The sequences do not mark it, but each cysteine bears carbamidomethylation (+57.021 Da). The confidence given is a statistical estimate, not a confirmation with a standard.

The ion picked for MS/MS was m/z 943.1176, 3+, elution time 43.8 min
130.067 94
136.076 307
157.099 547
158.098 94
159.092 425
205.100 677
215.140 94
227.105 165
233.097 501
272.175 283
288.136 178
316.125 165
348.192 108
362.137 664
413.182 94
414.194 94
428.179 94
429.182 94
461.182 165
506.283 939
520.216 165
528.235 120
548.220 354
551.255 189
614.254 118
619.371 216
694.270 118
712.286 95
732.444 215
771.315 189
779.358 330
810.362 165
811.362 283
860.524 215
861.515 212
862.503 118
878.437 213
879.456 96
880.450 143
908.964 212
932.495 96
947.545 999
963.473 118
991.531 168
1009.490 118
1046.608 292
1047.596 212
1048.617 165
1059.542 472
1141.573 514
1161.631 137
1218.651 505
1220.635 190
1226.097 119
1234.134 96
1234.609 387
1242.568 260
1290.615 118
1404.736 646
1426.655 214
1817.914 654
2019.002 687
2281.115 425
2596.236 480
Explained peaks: 272.175 y2+ +PR, 506.283 y4+ +PH, 619.371 y5+ +L, 732.444 y6+ +L, 860.524 y8+ +GA, 947.545 y9+ +S, 1046.608 y10+ +V, 1161.631 y11+ +D, 1218.651 y12+ +G, 1404.736 y13+ +W, 908.964 y16++ +PEW, 1009.490 y18++ +SN, 233.097 b2+ +TM, 362.137 b3+ +E, 548.220 b4+ +W, 810.362 b6+ +YV, 205.100 a2+, 227.105 internal-PE, 413.182 internal-PEW, 428.179 internal-SNPE, 771.315 internal-PEWWGD, 136.076 imm. Y, 159.092 imm. W
Shortlist:
#1 TMEWYVSNPEWWGDVSGALLPHPR: 99%
Modifications: none | Monoisotopic mass: 2826.3224 Da | Precursor mass error: +3.0 ppm | Explained intensity: 48% | Cleavages seen: 15 of 23 | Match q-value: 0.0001

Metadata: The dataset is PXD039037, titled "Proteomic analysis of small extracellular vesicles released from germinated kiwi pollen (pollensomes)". The sample derives from Actinidia chinensis. Sample details: material: extracellular vesicles from pollen; treatment: germinated pollen; medium: germination medium (10% sucrose, boric acid, calcium nitrate). The proteins were cleaved with trypsin. Recorded on TripleTOF 6600.